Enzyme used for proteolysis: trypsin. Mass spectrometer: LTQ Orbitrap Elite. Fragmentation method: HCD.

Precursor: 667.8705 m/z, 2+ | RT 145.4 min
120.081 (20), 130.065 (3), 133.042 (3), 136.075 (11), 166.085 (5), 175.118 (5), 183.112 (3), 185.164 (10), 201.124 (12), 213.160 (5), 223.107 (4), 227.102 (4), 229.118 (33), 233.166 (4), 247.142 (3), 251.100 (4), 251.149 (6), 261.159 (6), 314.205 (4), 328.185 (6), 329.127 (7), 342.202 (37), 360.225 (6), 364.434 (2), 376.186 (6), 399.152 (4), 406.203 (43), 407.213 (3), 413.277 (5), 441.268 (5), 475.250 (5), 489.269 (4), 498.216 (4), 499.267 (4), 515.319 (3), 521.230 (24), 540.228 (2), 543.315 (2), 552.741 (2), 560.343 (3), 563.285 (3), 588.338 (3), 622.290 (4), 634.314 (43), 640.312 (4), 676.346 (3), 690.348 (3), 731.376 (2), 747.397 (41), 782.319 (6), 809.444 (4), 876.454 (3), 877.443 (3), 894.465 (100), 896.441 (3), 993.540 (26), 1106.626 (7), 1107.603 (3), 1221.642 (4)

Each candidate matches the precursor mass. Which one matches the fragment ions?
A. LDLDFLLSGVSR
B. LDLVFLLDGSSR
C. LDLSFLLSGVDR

Option: B; peptide: LDLVFLLDGSSR.

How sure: almost certain, 99%
Labelled peaks: [(120.081, "Imm-F"), (175.118, "y1+"), (185.164, "LV-CO internal"), (201.124, "a2+"), (213.160, "LV internal"), (229.118, "b2+"), (233.166, "FL-CO internal"), (247.142, "VF internal"), (261.159, "FL internal"), (314.205, "a3+"), (328.185, "DLV internal"), (342.202, "b3+"), (360.225, "LVF internal"), (406.203, "y4+"), (413.277, "a4+"), (441.268, "b4+"), (475.250, "DLVF internal"), (489.269, "FLLD internal"), (521.230, "y5+"), (560.343, "a5+"), (588.338, "b5+"), (634.314, "y6+"), (747.397, "y7+"), (876.454, "y8-H2O+"), (877.443, "y8-NH3+"), (894.465, "y8+"), (993.540, "y9+"), (1106.626, "y10+"), (1221.642, "y11+")]